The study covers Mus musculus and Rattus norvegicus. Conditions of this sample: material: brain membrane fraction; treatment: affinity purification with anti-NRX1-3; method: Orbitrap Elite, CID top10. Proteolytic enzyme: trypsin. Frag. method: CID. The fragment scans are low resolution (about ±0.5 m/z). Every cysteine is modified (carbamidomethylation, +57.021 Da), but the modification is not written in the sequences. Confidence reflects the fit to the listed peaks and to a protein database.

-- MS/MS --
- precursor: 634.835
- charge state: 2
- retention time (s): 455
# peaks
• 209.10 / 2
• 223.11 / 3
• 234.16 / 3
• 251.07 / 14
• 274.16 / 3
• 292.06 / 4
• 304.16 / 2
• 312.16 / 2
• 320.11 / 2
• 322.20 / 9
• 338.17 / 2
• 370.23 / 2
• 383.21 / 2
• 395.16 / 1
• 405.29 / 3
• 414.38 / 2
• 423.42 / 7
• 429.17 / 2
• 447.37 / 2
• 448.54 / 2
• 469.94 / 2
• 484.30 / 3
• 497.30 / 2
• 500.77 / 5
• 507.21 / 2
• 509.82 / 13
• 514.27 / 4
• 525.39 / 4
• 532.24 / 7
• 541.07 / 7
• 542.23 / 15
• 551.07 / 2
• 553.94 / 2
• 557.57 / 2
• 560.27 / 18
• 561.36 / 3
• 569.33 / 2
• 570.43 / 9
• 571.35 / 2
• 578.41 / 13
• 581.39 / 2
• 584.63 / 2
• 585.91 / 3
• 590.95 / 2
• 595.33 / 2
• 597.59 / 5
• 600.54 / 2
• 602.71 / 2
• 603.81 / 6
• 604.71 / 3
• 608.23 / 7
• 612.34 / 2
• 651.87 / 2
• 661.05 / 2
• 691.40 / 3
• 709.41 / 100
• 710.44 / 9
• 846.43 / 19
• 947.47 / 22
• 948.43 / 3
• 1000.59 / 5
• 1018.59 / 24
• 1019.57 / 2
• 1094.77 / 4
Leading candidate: LHATHPAGTAHR
Conf.: 0.99
Competing matches: none
Modifications: none; Formula: C54H85N21O15; Cleavages seen: 8 of 11; From protein: Transmembrane protein 132A (Tmem132a, Q922P8); Location: 158-169; Species: Mus musculus; Measured neutral mass: 1267.655 Da; Order taken from the database: P6-G8, H11-R12
Interpreted peaks: y7 at 709.41; y10 at 1018.59; y9 at 947.47; y8 at 846.43; b5 at 560.27; b5-H2O at 542.23; b2 at 251.07; y10^2 at 509.82; y11^2 at 578.41; y7 M+1 at 710.44; b3 at 322.20; a5 at 532.24; y10-H2O at 1000.59; y7-H2O at 691.40; y9 M+1 at 948.43; b4-H2O at 405.29; y4 at 484.30; b5 M+1 at 561.36; a2 at 223.11; b2-NH3 at 234.16; b3-H2O at 304.16; y2 at 312.16; y3 at 383.21; y10 M+1 at 1019.57